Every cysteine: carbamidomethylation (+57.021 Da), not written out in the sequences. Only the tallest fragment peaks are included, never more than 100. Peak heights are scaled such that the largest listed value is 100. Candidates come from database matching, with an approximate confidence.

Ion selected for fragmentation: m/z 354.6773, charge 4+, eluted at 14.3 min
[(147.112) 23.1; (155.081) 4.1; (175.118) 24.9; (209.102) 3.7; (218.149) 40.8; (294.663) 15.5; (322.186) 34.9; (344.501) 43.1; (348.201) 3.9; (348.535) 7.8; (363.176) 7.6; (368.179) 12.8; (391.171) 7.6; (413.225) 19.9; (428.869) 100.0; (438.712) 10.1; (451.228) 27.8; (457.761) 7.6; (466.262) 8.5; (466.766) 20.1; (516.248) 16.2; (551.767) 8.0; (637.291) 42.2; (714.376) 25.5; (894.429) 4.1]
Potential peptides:
1. IEAAHEKGEEFR	99%
Elemental formula: C61H94N18O21
Theoretical neutral mass: 1414.6841 Da
Precursor error: -2.8 ppm
Backbone bonds with an ion: 7 of 11
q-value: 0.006
Measured neutral mass: 1414.680 Da
What each peak is: 175.118 (y(1)), 322.186 (y(2)), 451.228 (y(3)), 637.291 (y(5)), 894.429 (y(7)), 516.248 (y(8)++), 344.501 (y(8)+++), 551.767 (y(9)++), 368.179 (y(9)+++), 438.712 (y(7)-H2O++), 209.102 (internal AH)

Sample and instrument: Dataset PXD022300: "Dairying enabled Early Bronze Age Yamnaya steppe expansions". Sample details: organism: Homo sapiens; material: dental calculus (ancient). Cleaved with trypsin. Data acquired on Q Exactive HF.